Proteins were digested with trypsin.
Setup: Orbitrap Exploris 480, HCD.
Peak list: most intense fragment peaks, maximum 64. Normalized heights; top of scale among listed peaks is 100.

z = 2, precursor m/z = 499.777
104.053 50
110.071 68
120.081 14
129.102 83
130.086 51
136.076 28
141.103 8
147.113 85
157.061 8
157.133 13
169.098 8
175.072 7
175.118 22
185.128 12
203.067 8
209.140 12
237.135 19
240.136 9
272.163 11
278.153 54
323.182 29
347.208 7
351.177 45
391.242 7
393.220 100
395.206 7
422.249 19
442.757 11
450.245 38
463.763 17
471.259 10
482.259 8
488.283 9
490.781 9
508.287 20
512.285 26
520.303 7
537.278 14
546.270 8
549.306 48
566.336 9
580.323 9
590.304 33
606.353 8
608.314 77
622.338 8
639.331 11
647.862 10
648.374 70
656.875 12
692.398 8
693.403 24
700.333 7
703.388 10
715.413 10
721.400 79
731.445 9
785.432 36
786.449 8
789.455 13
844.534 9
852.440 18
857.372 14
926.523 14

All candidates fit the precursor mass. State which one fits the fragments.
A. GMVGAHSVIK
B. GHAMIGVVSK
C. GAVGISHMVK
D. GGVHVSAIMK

D - GGVHVSAIMK.

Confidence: 99%
Matched peaks:
mz,ion
104.053,imm(M)
110.071,imm(H)
129.102,y1-H2O
130.086,y1-NH3
147.113,y1
157.133,int(AI-CO)
185.128,int(AI)
209.140,int(VH-CO)
237.135,int(VH)
278.153,y2
323.182,a4
351.177,b4
393.220,y7^2
395.206,int(HVSA)
422.249,a5
442.757,y8^2
450.245,b5
537.278,b6
549.306,y5
580.323,a7
590.304,b7-H2O
608.314,b7
648.374,y6
693.403,a8
703.388,b8-H2O
721.400,b8
785.432,y7
852.440,b9